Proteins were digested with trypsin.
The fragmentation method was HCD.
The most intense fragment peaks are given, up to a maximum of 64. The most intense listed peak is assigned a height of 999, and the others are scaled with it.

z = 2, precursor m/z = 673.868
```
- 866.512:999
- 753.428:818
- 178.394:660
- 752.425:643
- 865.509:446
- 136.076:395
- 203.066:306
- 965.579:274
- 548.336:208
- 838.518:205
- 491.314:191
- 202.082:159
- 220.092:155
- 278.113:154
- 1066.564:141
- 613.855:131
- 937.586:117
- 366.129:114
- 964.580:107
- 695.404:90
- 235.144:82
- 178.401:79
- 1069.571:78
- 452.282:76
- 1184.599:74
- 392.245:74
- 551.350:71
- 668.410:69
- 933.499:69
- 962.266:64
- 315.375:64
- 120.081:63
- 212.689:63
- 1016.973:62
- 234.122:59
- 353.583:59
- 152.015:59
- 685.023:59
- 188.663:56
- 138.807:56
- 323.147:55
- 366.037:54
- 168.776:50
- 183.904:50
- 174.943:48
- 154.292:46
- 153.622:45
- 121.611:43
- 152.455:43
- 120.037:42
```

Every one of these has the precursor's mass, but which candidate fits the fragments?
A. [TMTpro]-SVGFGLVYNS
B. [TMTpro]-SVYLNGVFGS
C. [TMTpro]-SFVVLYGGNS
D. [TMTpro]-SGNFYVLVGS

(A)
Matched b and y ions: 8 for A, 2 for B, 2 for C and 1 for D.

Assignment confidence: secure
Ion assignments:
120.081 → immonium F
136.076 → immonium Y
202.082 → y(2)-H2O
203.066 → y(2)-NH3
220.092 → y(2)
366.129 → y(3)-NH3
392.245 → b(1)
491.314 → b(2)
548.336 → b(3)
695.404 → b(4)
752.425 → b(5)
865.509 → b(6)
964.580 → b(7)